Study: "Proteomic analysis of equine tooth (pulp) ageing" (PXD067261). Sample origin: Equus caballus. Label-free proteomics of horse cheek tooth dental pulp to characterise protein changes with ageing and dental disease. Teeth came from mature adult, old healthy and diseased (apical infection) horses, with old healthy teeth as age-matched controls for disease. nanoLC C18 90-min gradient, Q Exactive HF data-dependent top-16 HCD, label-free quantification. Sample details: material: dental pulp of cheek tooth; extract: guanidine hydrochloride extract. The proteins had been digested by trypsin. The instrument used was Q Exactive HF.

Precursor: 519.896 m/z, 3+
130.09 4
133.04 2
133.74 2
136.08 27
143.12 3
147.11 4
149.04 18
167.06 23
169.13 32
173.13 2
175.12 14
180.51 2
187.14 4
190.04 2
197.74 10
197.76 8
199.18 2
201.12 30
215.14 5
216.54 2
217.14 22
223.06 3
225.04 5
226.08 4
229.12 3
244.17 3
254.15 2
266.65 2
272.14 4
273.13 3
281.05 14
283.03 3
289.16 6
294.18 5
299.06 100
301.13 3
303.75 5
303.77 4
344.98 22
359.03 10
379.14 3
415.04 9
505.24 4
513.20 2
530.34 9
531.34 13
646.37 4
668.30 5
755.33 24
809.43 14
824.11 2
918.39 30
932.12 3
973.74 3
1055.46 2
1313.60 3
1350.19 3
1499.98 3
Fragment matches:
y1 +R: 175.12
y2 +N: 289.16
y4 +SE: 505.24
y5 +Y: 668.30
y6 +S: 755.33
y7 +Y: 918.39
y8 +H: 1055.46
y2-NH3: 272.14
a2: 217.14
imm Y: 136.08
Best hit: IMNGSHYSYSENR
Conf.: 99%
Competing matches: -
Modifications: none
Calculated monoisotopic mass: 1556.6678 Da
Matched intensity: 25%
Backbone bonds with an ion: 7 of 12
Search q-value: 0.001
Protein: protein deglycase (PARK7, F6WPB4)
Taxon: Equus caballus
Measured neutral mass: 1556.666 Da